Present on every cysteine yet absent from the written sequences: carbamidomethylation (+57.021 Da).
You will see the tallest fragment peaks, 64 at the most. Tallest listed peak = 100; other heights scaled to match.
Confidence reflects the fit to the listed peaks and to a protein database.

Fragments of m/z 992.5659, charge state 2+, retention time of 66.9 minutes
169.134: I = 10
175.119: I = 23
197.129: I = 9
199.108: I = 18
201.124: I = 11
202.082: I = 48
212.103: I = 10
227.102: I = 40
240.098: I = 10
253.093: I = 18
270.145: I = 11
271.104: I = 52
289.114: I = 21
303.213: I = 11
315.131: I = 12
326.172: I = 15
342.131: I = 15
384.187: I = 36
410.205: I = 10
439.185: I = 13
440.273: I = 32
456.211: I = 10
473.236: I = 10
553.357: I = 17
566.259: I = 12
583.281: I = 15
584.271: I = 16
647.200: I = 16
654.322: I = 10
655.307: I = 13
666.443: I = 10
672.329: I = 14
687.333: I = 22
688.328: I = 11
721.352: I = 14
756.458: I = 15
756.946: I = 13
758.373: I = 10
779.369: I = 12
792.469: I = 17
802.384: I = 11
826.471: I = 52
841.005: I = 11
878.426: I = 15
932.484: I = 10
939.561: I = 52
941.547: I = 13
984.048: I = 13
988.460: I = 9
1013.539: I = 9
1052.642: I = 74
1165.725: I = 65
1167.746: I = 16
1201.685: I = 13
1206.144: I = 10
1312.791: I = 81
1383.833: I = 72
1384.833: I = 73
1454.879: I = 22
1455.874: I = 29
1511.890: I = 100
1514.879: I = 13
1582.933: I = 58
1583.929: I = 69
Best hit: NSSLAGAAFLLLCLLHKR - 99%
Mods: only the fixed ones
Formula: C89H150N26O23S
Precursor error: +4.3 ppm
Matched intensity: 71%
Backbone bonds with an ion: 16 of 17
From protein: ATP-binding cassette sub-family D member 3 (ABCD3, P28288)
Residues: 12-29
Neutral mass: 1983.117 Da
Stretches of unproven order: N1-S2
What each peak is:
mz,ion
175.12,y1 +R
303.21,y2 +K
440.27,y3 +H
553.36,y4 +L
666.44,y5 +L
826.47,y6 +C
939.56,y7 +L
1052.64,y8 +L
1165.73,y9 +L
1312.79,y10 +F
1383.83,y11 +A
1454.88,y12 +A
1511.89,y13 +G
1582.93,y14 +A
202.08,b2 +NS
289.11,b3 +S
473.24,b5 +LA
672.33,b8 +GAA
932.48,b10 +FL
271.10,b3-H2O
384.19,b4-H2O
456.21,b5-NH3
583.28,b7-H2O
584.27,b7-NH3
654.32,b8-H2O
655.31,b8-NH3
984.05,precursor-NH3^2
201.12,internal SL
1384.83,y11 13C
1455.87,y12 13C
1583.93,y14 13C

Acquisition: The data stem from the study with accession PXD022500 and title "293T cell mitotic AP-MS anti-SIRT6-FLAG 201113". The sample derives from Homo sapiens. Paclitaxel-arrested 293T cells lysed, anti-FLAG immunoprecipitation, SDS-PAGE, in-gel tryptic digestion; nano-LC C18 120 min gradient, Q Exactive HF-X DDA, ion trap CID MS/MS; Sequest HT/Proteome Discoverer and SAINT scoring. Recorded for this sample: strain: HEK293T; material: cells; treatment: paclitaxel (mitotic arrest); time: mitosis; medium: DMEM with 10% fetal bovine serum; extract: anti-FLAG immunoprecipitation, in-gel digest. Enzymatic digestion was performed using trypsin. Fragmentation used: HCD.